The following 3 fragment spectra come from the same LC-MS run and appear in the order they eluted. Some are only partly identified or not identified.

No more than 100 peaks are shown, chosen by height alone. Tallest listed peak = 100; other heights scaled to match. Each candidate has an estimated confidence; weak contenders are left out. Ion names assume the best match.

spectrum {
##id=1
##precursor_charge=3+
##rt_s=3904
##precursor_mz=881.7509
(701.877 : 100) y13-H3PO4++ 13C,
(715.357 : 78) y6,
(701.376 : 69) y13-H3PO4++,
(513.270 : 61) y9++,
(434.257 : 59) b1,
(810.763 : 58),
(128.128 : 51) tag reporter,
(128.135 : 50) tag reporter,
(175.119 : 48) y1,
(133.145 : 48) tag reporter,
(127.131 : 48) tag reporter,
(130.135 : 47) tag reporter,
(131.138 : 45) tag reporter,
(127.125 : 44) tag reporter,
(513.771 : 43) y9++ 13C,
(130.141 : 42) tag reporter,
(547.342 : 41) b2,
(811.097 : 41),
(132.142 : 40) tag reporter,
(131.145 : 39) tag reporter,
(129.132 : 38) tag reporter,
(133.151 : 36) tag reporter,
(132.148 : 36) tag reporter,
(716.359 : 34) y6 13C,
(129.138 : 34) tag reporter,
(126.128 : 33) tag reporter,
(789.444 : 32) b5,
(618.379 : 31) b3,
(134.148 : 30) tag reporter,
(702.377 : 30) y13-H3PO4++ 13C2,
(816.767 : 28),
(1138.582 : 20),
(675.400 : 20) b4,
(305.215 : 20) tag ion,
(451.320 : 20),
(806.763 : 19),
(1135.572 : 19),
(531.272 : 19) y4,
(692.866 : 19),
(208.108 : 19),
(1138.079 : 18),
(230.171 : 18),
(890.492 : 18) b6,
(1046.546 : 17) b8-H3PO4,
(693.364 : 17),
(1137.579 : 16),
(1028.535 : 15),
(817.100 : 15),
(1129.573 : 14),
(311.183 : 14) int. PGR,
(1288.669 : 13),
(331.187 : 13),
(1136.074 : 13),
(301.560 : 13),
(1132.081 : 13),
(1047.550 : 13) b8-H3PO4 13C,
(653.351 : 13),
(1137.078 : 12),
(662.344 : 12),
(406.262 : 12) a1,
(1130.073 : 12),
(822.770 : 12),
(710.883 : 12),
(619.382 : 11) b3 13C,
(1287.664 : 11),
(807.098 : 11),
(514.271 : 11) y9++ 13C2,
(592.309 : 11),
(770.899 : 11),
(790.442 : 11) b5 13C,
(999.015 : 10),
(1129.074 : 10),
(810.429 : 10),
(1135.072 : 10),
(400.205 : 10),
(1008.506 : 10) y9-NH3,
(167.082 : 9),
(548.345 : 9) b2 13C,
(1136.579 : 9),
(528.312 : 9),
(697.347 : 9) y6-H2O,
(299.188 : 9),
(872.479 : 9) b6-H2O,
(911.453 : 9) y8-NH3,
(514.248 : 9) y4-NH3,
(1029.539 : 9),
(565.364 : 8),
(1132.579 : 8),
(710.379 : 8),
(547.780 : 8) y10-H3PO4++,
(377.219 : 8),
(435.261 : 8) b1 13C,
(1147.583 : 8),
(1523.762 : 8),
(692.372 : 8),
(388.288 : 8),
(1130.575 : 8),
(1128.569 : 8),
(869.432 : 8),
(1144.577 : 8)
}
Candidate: (tmtpro)-ELAGNTSS(ph)PPLS(ph)PGRPSPMQR
How sure: 0.85
Competing matches: (tmtpro)-ELAGNTS(ph)SPPLS(ph)PGRPSPMQR (prob. 0.10)
The site of the modification is ambiguous.
Precursor error: +2.2 ppm; Measured neutral mass: 2642.231 Da; Residues whose order the peaks leave open: S7-S12, P13-R15, P16-S17, P18-Q20

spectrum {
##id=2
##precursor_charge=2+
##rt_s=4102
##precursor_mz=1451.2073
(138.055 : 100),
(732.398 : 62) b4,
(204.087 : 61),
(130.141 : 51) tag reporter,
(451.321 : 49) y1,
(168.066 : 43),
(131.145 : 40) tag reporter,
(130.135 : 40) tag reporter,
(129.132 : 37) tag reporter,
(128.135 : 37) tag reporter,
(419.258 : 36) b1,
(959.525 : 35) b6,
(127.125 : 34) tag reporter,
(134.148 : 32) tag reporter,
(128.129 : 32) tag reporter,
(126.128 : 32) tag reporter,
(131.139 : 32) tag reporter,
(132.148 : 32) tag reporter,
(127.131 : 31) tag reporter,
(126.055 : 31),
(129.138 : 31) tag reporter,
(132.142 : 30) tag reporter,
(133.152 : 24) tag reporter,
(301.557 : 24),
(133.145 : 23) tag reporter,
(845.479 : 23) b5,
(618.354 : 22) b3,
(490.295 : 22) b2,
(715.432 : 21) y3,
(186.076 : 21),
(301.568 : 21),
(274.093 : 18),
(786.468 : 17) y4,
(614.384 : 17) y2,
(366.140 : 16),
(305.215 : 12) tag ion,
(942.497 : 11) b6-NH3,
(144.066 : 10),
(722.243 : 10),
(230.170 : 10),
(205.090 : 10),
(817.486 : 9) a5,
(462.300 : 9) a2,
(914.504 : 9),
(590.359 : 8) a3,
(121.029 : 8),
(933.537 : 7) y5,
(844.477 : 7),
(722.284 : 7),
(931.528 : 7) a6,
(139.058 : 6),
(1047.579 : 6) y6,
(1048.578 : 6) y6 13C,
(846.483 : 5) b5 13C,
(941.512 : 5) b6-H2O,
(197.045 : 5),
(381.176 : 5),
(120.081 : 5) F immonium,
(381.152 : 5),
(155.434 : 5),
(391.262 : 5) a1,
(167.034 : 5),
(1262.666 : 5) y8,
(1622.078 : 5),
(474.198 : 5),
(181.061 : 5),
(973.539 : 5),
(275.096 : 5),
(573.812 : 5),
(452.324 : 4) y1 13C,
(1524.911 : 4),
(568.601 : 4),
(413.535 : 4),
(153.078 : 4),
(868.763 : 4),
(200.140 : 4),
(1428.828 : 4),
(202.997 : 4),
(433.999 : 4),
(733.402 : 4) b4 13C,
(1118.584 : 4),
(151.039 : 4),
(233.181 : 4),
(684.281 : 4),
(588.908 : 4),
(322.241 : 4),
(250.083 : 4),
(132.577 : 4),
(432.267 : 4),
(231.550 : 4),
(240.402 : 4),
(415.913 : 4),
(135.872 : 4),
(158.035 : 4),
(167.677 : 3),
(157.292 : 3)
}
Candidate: (tmtpro)-NAQNINPS(ph)SSQNSQNFATYK(tmtpro)
How sure: 0.45
Competing matches: (tmtpro)-NAQNINPSSS(ph)QNSQNFATYK(tmtpro) (prob. 0.25); (tmtpro)-NAQNINPSS(ph)SQNSQNFATYK(tmtpro) (prob. 0.25)
The site of the modification is ambiguous.
Measured neutral mass: 2900.400 Da

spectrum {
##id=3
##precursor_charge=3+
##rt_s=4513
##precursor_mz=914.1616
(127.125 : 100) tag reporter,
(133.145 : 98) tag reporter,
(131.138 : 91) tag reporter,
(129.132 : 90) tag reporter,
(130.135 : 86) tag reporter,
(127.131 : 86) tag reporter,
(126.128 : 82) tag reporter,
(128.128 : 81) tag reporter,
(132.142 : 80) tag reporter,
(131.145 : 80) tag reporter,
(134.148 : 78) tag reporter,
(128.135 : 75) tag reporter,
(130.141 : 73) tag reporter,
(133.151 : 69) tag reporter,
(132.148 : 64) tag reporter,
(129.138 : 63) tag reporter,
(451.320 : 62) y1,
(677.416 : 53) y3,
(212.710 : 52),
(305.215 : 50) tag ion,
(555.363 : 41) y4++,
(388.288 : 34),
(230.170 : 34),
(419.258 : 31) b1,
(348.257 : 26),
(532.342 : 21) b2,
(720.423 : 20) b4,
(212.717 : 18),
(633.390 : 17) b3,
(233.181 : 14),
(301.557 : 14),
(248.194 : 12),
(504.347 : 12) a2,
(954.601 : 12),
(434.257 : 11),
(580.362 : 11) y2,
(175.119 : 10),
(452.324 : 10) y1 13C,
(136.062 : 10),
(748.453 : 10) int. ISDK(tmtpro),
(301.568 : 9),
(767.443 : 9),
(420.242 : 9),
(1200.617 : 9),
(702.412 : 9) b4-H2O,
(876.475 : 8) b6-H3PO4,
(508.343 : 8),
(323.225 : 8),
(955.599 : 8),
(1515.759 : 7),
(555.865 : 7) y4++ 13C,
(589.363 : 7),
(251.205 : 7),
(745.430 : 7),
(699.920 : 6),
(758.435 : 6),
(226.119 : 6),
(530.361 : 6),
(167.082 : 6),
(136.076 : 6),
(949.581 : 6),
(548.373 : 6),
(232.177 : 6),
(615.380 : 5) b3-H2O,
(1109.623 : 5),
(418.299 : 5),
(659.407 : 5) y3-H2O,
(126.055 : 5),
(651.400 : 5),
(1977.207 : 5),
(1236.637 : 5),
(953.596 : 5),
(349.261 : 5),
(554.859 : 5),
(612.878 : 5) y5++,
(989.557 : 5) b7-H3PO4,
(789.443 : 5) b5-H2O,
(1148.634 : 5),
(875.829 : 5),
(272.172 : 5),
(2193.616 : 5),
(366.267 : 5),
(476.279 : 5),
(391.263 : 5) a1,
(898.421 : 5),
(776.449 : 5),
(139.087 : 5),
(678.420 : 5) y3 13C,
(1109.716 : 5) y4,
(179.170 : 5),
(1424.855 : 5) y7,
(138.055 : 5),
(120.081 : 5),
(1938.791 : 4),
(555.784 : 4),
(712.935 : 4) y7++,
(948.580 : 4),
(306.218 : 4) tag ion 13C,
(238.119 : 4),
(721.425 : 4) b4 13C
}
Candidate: (tmtpro)-NLTSSS(ph)LNDISDK(tmtpro)PEK(tmtpro)
How sure: 0.50
Competing matches: (tmtpro)-NLTSS(ph)SLNDISDK(tmtpro)PEK(tmtpro) (prob. 0.45)
The site of the modification is ambiguous.
Measured neutral mass: 2739.463 Da

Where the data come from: The sample was obtained from Mus musculus. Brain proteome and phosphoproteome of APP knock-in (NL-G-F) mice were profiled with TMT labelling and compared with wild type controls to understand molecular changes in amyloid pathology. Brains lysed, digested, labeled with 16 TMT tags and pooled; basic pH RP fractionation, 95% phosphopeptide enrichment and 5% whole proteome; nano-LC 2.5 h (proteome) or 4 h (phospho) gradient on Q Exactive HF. The sample: material: brain. enzyme=trypsin. Data were collected with HCD fragmentation on Q Exactive HF.